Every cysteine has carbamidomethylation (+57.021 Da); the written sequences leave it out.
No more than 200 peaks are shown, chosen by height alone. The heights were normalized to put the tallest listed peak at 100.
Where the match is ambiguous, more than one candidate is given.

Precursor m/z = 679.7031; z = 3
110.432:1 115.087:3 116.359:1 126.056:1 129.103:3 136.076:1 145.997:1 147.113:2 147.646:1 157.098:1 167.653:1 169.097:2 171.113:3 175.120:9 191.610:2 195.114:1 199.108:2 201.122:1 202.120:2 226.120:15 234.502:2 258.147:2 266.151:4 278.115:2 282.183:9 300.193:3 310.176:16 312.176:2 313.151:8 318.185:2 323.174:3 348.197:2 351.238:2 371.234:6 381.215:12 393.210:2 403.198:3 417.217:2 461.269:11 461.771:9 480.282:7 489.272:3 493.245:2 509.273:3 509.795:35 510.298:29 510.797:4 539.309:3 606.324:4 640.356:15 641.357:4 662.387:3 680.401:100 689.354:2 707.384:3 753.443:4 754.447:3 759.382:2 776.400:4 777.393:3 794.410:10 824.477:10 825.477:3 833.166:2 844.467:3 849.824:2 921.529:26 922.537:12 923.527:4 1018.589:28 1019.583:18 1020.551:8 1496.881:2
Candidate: TPPQSPVSPQPPAITQVHR
Certainty: 0.99
Modified residues: none
Molecular formula: C90H145N27O27
Theoretical neutral mass: 2036.0803 Da
Share of listed intensity explained: 58%
Bond coverage: 11 of 18
Source protein: Smoothelin-like protein 2 (SMTNL2, Q2TAL5)
Protein positions: 274-292
Annotated peaks: y1 (175.120); y2 (312.176); y4 (539.309); y5 (640.356); y6 (753.443); y7 (824.477); y8 (921.529); y8++ (461.269); y9 (1018.589); y9++ (509.795); b2 (199.108); b7 (707.384); b8 (794.410); b5-H2O (493.245); b8-H2O (776.400); a2 (171.113); int PA (169.097); int PP (195.114); int PQ (226.120); int PPA (266.151); int PAI (282.183); int PQS (313.151); int PPQ (323.174); int PVSP (381.215); int PPAIT (480.282); int PQSPV (509.273); int PPQSPV (606.324); y8++ M+1 (461.771); y9++ M+1 (510.298); y9++ M+2 (510.797); y5 M+1 (641.357); y6 M+1 (754.447); y7 M+1 (825.477); y8 M+1 (922.537)

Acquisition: Sample: Homo sapiens. The peptide ions were fragmented by HCD.